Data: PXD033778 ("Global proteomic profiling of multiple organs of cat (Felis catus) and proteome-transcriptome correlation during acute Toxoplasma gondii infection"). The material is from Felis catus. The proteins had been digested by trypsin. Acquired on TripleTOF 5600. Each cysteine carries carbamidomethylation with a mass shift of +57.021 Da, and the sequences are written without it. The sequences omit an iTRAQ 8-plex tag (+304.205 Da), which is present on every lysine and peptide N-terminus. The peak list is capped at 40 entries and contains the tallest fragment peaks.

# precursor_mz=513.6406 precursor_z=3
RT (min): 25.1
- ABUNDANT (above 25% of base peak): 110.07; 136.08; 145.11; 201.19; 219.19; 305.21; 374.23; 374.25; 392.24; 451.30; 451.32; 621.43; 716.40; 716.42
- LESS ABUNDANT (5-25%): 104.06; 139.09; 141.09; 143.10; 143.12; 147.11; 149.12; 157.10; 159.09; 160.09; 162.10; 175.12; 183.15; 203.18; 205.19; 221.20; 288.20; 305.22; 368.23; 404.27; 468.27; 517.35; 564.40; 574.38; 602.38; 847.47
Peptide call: SPIGGMAGIK - 99%
Modified residues: only the fixed ones; Precursor mass error: -7.3 ppm; Bond coverage: 7 of 9; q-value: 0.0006
Annotated peaks: y1 451.32, b5 716.42, b1 392.24, y3 621.43, cleaved tag 305.21, b3 602.38, y2 564.40, b6 847.47